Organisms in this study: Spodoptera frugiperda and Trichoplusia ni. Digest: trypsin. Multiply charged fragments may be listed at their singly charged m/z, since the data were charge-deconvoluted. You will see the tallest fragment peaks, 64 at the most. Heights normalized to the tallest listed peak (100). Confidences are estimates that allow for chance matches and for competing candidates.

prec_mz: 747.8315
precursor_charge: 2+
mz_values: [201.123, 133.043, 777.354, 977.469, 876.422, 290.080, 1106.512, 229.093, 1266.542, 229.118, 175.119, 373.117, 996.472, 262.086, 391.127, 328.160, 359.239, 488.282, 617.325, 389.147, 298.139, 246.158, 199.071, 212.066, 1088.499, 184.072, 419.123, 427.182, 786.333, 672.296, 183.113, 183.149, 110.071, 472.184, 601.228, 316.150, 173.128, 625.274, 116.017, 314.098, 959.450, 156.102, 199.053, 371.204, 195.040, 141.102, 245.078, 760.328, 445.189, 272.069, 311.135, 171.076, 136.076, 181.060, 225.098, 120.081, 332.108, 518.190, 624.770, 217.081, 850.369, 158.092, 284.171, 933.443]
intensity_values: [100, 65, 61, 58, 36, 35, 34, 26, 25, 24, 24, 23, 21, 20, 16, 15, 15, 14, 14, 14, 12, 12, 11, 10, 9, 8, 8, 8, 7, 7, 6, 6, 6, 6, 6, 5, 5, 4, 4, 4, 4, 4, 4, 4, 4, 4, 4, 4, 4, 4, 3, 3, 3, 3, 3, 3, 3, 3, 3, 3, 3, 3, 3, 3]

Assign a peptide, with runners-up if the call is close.
DIC(cam)ETVC(cam)EELAR
Posterior probability: 99%
Not ruled out: none

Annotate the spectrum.
175.119,y1
246.158,y2
359.239,y3
488.282,y4
617.325,y5
777.354,y6
876.422,y7
977.469,y8
1106.512,y9
1266.542,y10
229.118,b2
389.147,b3
518.190,b4
158.092,y1-NH3
760.328,y6-NH3
959.450,y8-H2O
1088.499,y9-H2O
624.770,y10-H2O++
601.228,b5-H2O
201.123,a2
262.086,internal C(cam)E-CO
272.069,internal C(cam)E-H2O
290.080,internal C(cam)E
373.117,internal C(cam)ET-H2O
391.127,internal C(cam)ET
419.123,internal C(cam)EE
133.043,imm C(cam)
625.274,y10-H2O++ M+1

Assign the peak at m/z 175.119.
m/z 175.119 is y1: the last residue (R), charge 1+.